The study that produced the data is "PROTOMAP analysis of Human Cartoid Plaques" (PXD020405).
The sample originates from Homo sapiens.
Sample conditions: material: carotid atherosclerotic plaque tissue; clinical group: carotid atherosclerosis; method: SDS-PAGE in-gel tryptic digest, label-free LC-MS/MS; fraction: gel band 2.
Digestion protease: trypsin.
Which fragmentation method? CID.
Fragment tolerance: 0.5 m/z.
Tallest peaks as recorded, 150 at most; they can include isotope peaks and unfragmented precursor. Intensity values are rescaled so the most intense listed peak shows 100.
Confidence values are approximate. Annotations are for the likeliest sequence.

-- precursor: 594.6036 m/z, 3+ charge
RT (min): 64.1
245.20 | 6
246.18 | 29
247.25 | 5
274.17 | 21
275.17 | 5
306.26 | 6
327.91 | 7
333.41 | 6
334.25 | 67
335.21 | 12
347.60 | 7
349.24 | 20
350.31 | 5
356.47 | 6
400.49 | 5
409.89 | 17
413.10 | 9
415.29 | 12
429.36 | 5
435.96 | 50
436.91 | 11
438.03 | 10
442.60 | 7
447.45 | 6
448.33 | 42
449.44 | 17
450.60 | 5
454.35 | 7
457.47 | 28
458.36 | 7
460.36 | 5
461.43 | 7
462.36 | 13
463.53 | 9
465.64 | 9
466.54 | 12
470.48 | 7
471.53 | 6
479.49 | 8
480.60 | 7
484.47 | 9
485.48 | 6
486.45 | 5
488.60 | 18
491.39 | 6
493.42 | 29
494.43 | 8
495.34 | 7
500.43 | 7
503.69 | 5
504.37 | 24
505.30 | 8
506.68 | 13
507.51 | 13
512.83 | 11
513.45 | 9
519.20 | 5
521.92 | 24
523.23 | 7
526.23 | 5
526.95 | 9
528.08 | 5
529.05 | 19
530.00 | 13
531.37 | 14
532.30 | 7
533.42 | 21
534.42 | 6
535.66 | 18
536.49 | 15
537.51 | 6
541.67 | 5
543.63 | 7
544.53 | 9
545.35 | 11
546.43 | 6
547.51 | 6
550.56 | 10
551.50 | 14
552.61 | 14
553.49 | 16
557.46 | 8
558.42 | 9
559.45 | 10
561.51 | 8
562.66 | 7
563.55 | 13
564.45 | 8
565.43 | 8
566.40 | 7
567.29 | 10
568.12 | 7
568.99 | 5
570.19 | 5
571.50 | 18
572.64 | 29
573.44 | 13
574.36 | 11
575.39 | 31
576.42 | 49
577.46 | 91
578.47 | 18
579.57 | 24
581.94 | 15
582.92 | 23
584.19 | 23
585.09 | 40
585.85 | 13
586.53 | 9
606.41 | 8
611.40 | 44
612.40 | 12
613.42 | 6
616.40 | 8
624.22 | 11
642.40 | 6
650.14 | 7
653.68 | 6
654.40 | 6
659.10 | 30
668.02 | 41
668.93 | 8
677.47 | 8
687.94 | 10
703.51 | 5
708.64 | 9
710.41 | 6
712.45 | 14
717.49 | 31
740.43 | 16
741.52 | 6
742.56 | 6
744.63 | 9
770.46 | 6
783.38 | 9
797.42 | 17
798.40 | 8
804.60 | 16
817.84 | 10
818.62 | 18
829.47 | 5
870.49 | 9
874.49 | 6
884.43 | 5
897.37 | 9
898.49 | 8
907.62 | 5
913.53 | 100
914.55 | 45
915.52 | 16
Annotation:
  577.46 b11-H2O²⁺
  611.40 y4
  448.33 y3
  668.02 b12²⁺
  585.09 y10²⁺
  717.49 b13²⁺
  493.42 b9²⁺
  521.92 b10²⁺
  349.24 y2
  797.42 y6 or b14²⁺
  449.44 y3 M+1
  740.43 y5
  712.45 b6
  612.40 y4 M+1
  586.53 b11²⁺
  783.38 b7
  741.52 y5 M+1
  884.43 y7
  350.31 y2 M+1
  526.23 b4
Candidates, best first:
1. LHQM[+15.9949]SVADSGEYVC[+57.0215]R[+14.0157], good
Mods: oxidation on M4, carbamidomethylation on C14 and methylation on R15
Formula: C73H116N22O26S2
Calculated mass: 1780.7873 Da
Precursor error: +1.0 ppm
Explained intensity: 23%
Bonds covered: 10 of 14
Neutral mass: 1780.789 Da